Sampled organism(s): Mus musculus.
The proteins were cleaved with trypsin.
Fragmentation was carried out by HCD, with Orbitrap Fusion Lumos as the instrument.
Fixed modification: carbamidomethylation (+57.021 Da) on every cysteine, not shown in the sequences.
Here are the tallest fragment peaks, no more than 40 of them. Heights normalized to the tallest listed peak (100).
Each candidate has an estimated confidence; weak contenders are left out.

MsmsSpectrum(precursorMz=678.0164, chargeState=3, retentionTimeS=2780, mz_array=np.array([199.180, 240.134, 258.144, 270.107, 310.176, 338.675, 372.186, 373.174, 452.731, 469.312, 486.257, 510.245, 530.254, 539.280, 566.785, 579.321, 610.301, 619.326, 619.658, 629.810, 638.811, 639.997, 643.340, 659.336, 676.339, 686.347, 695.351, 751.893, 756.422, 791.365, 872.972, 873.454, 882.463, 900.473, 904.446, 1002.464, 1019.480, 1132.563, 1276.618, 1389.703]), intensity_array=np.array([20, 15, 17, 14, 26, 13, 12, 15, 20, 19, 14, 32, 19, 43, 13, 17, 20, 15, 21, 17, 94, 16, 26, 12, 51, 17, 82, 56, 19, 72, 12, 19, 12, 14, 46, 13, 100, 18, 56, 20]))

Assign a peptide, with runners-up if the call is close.
ASEK(+114.04)LLGSIDIDHTQYK
Estimated confidence: firm, 99%
Runners-up: none

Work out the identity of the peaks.
310.176 [y_2]; 539.280 [y_4]; 676.339 [y_5]; 338.675 [y_5++]; 791.365 [y_6]; 904.446 [y_7]; 452.731 [y_7++]; 1019.480 [y_8]; 510.245 [y_8++]; 1132.563 [y_9]; 566.785 [y_9++]; 610.301 [y_10++]; 1276.618 [y_11]; 638.811 [y_11++]; 1389.703 [y_12]; 695.351 [y_12++]; 751.893 [y_13++]; 872.972 [y_14++]; 530.254 [b_4]; 643.340 [b_5]; 756.422 [b_6]; 900.473 [b_8]; 1002.464 [y_8-NH3]; 629.810 [y_11-H2O++]; 686.347 [y_12-H2O++]; 270.107 [b_3-H2O]; 882.463 [b_8-H2O]; 240.134 [internal LGS-H2O]; 258.144 [internal LGS]; 372.186 [internal EK(+114.04)]; 373.174 [internal GSID]; 469.312 [internal K(+114.04)LL]

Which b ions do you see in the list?
b4, b5, b6 and b8.

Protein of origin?
Myosin-2 (Myh2, G3UW82), residues 748 to 764 (other genes whose proteins hold it: 3).